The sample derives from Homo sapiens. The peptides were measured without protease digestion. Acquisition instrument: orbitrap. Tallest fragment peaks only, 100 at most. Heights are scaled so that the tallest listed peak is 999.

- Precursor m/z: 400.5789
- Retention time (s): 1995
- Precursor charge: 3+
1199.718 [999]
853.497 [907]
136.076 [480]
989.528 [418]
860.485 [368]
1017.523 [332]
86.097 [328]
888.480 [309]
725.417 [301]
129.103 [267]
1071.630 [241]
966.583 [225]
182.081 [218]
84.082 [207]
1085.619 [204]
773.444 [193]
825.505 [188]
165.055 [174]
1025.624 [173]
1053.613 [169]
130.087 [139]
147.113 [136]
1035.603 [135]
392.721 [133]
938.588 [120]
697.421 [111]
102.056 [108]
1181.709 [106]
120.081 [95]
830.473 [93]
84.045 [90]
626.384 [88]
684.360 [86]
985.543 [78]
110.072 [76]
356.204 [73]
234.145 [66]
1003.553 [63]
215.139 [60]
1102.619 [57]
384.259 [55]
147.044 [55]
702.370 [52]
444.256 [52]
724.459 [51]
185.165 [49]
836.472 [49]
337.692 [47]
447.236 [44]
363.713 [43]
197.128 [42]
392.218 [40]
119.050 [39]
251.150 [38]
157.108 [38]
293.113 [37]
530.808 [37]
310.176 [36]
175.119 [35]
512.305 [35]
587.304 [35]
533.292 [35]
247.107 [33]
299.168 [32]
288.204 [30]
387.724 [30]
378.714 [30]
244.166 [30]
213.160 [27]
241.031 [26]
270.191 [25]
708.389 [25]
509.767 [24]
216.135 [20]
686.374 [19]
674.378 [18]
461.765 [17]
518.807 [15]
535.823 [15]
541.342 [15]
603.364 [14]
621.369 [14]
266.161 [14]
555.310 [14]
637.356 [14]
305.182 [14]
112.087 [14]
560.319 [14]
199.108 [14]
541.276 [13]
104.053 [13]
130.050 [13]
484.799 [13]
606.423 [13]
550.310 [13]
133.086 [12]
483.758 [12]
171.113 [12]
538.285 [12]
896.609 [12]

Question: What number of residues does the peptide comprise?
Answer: 10 residues.

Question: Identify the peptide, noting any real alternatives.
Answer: RRQIIGEISK 99%

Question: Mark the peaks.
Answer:
m/z 84.045: imm(E-H2O)
m/z 84.082: imm(K-NH3)
m/z 86.097: imm(L/I)
m/z 102.056: imm(E)
m/z 112.087: imm(R-NH3)
m/z 129.103: y1-H2O
m/z 130.087: y1-NH3
m/z 147.113: y1
m/z 157.108: b2²⁺
m/z 216.135: y2-H2O
m/z 234.145: y2
m/z 533.292: y5
m/z 724.459: b6
m/z 825.505: a7
m/z 836.472: b7-NH3
m/z 853.497: b7
m/z 938.588: a8
m/z 966.583: b8
m/z 1025.624: y9-H2O
m/z 1035.603: b9-H2O
m/z 1053.613: b9
m/z 1199.718: prec
Likely also present: RRQNVAYEY, 3+, precursor 400.20. Ions: y1 182.081, b4 555.310, b6 725.417, b7 888.480, b8 1017.523